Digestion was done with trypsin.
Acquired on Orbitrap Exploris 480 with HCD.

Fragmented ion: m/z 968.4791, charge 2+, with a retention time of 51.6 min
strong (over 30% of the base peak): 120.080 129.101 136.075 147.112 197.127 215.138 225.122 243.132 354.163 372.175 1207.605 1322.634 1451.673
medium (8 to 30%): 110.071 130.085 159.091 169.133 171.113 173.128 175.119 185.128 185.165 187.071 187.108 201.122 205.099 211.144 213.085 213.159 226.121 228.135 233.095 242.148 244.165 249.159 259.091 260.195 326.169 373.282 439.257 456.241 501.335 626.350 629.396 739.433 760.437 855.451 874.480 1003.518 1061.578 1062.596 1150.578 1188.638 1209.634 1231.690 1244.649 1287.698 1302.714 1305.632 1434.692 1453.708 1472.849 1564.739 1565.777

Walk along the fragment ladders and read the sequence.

Precursor neutral mass is 1934.944 Da (m/z 968.4791, charge state 2+).

From the C-terminus, the y series, with water plus one proton (19.018) as its origin:
y1 147.112: +128.094 = K
y2 260.195: +113.083 = L/I
y3 373.282: +113.087 = L/I
y4 501.335: +128.053 = Q
y(n) 629.396: +128.061 = possibly Q, or A + G
y(n) 760.437: +131.041 = M
y(n) 874.480: +114.043 = N
y(n) 1003.518: +129.038 = E
y(n) 1150.578: +147.060 = F
y(n) 1207.605: +57.027 = G
y(n) 1322.634: +115.029 = D
y(n) 1451.673: +129.039 = E
y(n) 1564.739: +113.066 = L/I
Whole peptide (MH+) minus the last y ion: 371.21 = a gap, left open

Start at 1.007 (a proton) and follow the b series from the N-terminus:
b2 243.132: +242.125 = possibly E + L/I, or K + N
b3 372.175: +129.043 = E

Putting the steps together: [242.125 Da]ELEDGFENM[128.061 Da]QLLK. This is not a full sequence. Leu and Ile weigh the same, so both are written L.

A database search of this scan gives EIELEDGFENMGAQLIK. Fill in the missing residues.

242.125: EI, 242.127 by calculation
128.061: GA, 128.059 by calculation
Whole peptide: calculated 1934.930 Da, measured 1934.944.

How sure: 90%
Peak identities: y1 at 147.112, y2 at 260.195, y3 at 373.282, y4 at 501.335, y6 at 629.396, y7 at 760.437, y8 at 874.480, y9 at 1003.518, y10 at 1150.578, y11 at 1207.605, y12 at 1322.634, y13 at 1451.673, y14 at 1564.739, b2 at 243.132, b3 at 372.175, y1-H2O at 129.101, y1-NH3 at 130.085, b2-H2O at 225.122, b3-H2O at 354.163, a2 at 215.138, internal-QL at 242.148, F immonium at 120.080